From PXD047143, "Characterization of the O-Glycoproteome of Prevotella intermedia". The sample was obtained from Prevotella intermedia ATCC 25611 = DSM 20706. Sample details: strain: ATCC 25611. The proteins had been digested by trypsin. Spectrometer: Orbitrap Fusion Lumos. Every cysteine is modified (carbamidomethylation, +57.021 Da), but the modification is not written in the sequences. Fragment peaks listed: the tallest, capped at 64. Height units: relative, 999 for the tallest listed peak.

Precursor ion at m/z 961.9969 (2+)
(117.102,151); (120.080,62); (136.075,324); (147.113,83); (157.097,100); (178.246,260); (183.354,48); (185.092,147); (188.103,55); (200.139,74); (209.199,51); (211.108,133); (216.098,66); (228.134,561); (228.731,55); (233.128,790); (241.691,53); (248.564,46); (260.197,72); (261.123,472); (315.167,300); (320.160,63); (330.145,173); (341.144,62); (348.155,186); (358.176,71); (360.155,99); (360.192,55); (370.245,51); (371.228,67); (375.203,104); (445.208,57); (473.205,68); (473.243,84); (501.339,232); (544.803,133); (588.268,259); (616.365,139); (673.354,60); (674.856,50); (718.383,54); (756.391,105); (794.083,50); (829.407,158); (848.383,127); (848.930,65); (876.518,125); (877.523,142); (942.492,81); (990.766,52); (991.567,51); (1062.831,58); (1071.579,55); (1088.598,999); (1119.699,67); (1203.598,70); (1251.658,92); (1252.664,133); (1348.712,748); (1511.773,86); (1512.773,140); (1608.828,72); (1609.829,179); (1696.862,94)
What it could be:
- VQSPYPYPDFLDLQLK [almost certain]
Modified residues: none
Theoretical neutral mass: 1921.9826 Da
Precursor error: -1.7 ppm
Matched intensity: 77%
Bonds covered: 11 of 15
Species: Prevotella intermedia
Neutral mass: 1921.979 Da
Order not fixed by the main ion series: V1-Q2, P8-D9, F10-L11, L13-Q14
Peak annotations:
mz,ion
1088.598,y9+
233.128,int PY-CO
1348.712,y11+
228.134,b2+
261.123,int PY
136.075,imm Y
315.167,b3+
588.268,int PDFLD
501.339,y4+
348.155,int SPY
330.145,int SPY-H2O
185.092,int SP
1512.773,y12+ 13C
616.365,y5+
211.108,b2-NH3+
1252.664,y10+ 13C
544.803,y9++
876.518,y7+
756.391,y12++
157.097,int SP-CO
360.155,int PDF
1251.658,y10+
1511.773,y12+
473.243,int PDFL
147.113,y1+
200.139,a2+
260.197,y2+
1608.828,y13+
358.176,int PYP
473.205,int PYPD
371.228,y3-NH3+
216.098,int QS
120.080,imm F
445.208,int SPYP
1071.579,y9-NH3+
188.103,int QS-CO
370.245,y3-H2O+
674.856,y11++